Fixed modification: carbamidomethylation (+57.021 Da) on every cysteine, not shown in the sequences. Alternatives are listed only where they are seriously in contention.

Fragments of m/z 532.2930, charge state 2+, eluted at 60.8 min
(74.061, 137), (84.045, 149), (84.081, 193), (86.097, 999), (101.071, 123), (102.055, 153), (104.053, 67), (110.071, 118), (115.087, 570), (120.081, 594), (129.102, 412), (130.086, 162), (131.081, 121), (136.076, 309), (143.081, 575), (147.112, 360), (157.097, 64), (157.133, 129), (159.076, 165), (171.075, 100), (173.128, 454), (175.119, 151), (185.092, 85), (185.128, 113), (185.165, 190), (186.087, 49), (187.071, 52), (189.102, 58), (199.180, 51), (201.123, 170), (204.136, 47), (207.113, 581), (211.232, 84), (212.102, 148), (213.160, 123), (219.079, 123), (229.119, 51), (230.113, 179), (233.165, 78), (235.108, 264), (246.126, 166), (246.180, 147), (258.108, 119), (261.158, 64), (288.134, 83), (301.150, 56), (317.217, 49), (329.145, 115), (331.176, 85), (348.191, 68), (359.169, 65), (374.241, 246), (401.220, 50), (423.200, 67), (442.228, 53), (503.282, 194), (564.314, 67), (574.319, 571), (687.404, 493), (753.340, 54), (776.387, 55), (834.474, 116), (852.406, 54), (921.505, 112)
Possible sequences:
1. AASFLAEGAVK 0.99
Modified residues: none
Backbone bonds with an ion: 9 of 10
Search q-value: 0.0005
Precursor neutral mass: 1062.571 Da
Residues whose order the peaks leave open: none
Ion assignments: 84.045 = imm(E-H2O); 84.081 = imm(K-NH3); 86.097 = imm(L/I); 102.055 = imm(E); 115.087 = a2; 120.081 = imm(F); 129.102 = y1-H2O; 130.086 = y1-NH3; 131.081 = AS-CO internal; 143.081 = b2; 147.112 = y1; 157.133 = LA-CO internal; 159.076 = AS internal; 185.128 = LA internal; 187.071 = EG internal; 207.113 = SF-CO internal; 212.102 = b3-H2O; 230.113 = b3; 233.165 = FL-CO internal; 235.108 = SF internal; 246.180 = y2; 258.108 = AEG internal; 261.158 = FL internal; 317.217 = y3; 329.145 = AEGA internal; 348.191 = SFL internal; 359.169 = b4-H2O; 374.241 = y4; 503.282 = y5; 574.319 = y6; 687.404 = y7; 834.474 = y8; 921.505 = y9

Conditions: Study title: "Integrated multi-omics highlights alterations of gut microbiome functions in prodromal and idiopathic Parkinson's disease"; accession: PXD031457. Experimental condition: organism: human gut metagenome; material: feces. Proteolysis: trypsin. Data acquired on Q Exactive HF.